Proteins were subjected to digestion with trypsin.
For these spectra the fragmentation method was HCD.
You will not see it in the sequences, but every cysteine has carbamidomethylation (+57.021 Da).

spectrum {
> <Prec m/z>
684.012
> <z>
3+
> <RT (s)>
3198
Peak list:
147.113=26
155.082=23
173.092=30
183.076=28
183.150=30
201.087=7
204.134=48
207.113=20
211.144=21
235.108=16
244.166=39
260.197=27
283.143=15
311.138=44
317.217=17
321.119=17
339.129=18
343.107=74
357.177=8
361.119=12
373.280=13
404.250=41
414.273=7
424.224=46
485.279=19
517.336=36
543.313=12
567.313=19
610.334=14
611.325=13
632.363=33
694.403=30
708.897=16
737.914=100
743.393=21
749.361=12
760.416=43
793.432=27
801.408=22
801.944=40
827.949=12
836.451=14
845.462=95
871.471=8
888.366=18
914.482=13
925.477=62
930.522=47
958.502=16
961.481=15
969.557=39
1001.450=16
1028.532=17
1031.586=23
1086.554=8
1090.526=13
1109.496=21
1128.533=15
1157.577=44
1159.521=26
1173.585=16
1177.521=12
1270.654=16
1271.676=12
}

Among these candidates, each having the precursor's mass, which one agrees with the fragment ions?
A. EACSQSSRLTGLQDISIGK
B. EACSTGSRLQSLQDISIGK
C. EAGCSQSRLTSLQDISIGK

A = EACSQSSRLTGLQDISIGK. b and y ion matches: 17 for A, 13 for B and 10 for C.

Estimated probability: 99%
Fragment assignments: 147.113 y1; 204.134 y2; 317.217 y3; 404.250 y4; 517.336 y5; 632.363 y6; 760.416 y7; 930.522 y9; 1031.586 y10; 694.403 y13^2; 737.914 y14^2; 801.944 y15^2; 845.462 y16^2; 925.477 y17^2; 201.087 b2; 361.119 b3; 1177.521 b11; 743.393 y7-17; 793.432 y15-17^2; 836.451 y16-18^2; 183.076 b2-18; 343.107 b3-18; 888.366 b8-18; 1001.450 b9-18; 1159.521 b11-18; 173.092 a2; 357.177 internal LQD